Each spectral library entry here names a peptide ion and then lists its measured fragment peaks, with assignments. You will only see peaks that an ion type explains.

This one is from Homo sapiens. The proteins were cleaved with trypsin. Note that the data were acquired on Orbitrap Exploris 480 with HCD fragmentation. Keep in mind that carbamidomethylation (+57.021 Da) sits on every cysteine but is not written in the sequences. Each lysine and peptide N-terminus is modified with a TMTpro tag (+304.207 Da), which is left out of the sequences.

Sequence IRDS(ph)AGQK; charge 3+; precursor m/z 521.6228
'112.087' '9' (R-NH3 immonium) | '305.215' '35' (intact tag) | '345.217' '26' (b3++) | '379.728' '48' (b4-H3PO4++)
'415.246' '14' (b5-H3PO4++) | '418.298' '9' (b1+) | '451.320' '57' (y1+) | '488.964' '100' (prec-H3PO4+++)
'507.787' '12' (b7-H3PO4++) | '636.401' '18' (y3+) | '672.403' '12' (b3-NH3+) | '689.426' '11' (b3+)
'707.440' '18' (y4+)
Chance of being right: 99%

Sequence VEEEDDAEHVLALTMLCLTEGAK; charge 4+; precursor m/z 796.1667
'110.071' '24' (H immonium) | '231.098' '5' (int(TE)) | '246.127' '6' (int(LC-CO)) | '274.122' '9' (int(LC))
'305.215' '5' (intact tag) | '357.160' '12' (int(CLT-H2O)) | '375.169' '5' (int(CLT)) | '451.320' '55' (y1+)
'522.358' '23' (y2+) | '533.328' '10' (b2+) | '579.379' '79' (y3+) | '662.369' '4' (b3+)
'679.806' '82' (b9++) | '690.417' '7' (y4-H2O+) | '708.422' '33' (y4+) | '729.340' '65' (b10++)
'785.882' '63' (b11++) | '809.471' '21' (y5+) | '821.401' '96' (b12++) | '877.943' '34' (b13++)
'919.462' '100' (b14-H2O++) | '922.558' '5' (y6+) | '928.466' '21' (b14++) | '984.985' '13' (b15-H2O++)
'993.988' '9' (b15++) | '1021.471' '8' (b6+) | '1050.529' '5' (b16++) | '1051.035' '10' (b16++ M+1)
'1092.505' '7' (b7+) | '1221.543' '31' (b8+)
Chance of being right: 90%

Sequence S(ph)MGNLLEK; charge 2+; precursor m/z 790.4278
'305.215' '27' (intact tag) | '451.320' '45' (y1+) | '505.277' '14' (b2-H3PO4+) | '562.299' '6' (b3-H3PO4+)
'580.363' '34' (y2+) | '676.342' '26' (b4-H3PO4+) | '693.448' '28' (y3+) | '741.436' '100' (prec-H3PO4++)
'806.531' '12' (y4+) | '902.509' '24' (b6-H3PO4+) | '977.596' '11' (y6+) | '1031.553' '24' (b7-H3PO4+)
'1108.643' '10' (y7+)
Chance of being right: 99%

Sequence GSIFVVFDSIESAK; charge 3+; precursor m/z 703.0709
'120.081' '46' (F immonium) | '173.129' '6' (int(SI-CO)) | '201.124' '3' (int(SI)) | '219.149' '6' (int(FV-CO))
'247.144' '5' (int(FV)) | '263.103' '7' (int(FD)) | '305.215' '7' (intact tag) | '332.124' '12' (int(FDS-H2O))
'350.135' '6' (int(FDS)) | '362.171' '6' (int(VFD)) | '449.268' '7' (b2+) | '451.320' '42' (y1+)
'522.358' '26' (y2+) | '534.357' '4' (a3+) | '562.353' '37' (b3+) | '609.389' '39' (y3+)
'681.426' '6' (a4+) | '709.421' '100' (b4+) | '720.422' '10' (y4-H2O+) | '738.432' '40' (y4+)
'780.494' '6' (a5+) | '808.489' '98' (b5+) | '851.518' '5' (y5+) | '907.558' '45' (b6+)
'938.546' '5' (y6+) | '1054.630' '3' (b7+) | '1169.653' '5' (b8+) | '1238.675' '9' (b9-H2O+)
Chance of being right: 99%

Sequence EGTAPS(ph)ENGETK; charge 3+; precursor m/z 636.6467
'172.072' '3' (int(NG)) | '301.114' '2' (int(ENG)) | '305.214' '6' (intact tag) | '434.257' '11' (b1+)
'451.320' '36' (y1+) | '491.278' '9' (b2+) | '534.357' '3' (y2-H2O+) | '552.367' '63' (y2+)
'564.331' '12' (a3+) | '574.314' '14' (b3-H2O+) | '592.326' '60' (b3+) | '645.353' '18' (b4-H2O+)
'663.362' '100' (b4+) | '681.410' '8' (y3+) | '720.420' '5' (y4-H2O+) | '738.431' '21' (y4+)
'829.437' '3' (b6-H3PO4+) | '835.448' '4' (y5-NH3+) | '852.474' '6' (y5+) | '958.480' '4' (b7-H3PO4+)
Chance of being right: 99%